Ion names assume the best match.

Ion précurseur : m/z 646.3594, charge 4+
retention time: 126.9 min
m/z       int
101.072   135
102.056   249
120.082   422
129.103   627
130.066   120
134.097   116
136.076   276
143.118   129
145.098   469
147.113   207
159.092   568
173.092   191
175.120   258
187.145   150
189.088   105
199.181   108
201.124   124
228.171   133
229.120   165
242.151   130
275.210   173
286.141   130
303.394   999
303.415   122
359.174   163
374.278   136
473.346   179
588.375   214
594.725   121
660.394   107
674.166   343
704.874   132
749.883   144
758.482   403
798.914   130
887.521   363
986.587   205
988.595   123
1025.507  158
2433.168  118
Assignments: 147.113 is y1 +K, 275.210 is y2 +K, 374.278 is y3 +V, 473.346 is y4 +V, 588.375 is y5 +D, 758.482 is y7 +GL, 887.521 is y8 +E, 986.587 is y9 +V, 173.092 is b2 +TA, 359.174 is b3 +W, 798.914 is b14²⁺, 129.103 is y1-H2O, 145.098 is a2, 201.124 is internal LD-CO, 228.171 is internal VK, 229.120 is internal LD, 286.141 is internal GEV, 102.056 is Imm-E, 120.082 is Imm-F, 159.092 is Imm-W
Shortlist: {"TAWLDNKHVVFGEVVEGLDVVKK": 0.90}
Theoretical neutral mass: 2581.3904 Da; Precursor error: +7.0 ppm; Cleavages seen: 10 of 22; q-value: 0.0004; Order taken from the database: T1-A2, L4-V14, G17-L18

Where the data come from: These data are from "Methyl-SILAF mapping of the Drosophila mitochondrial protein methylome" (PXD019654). Sample organism: Drosophila melanogaster. Proteins were digested with trypsin. For these spectra the fragmentation method was HCD.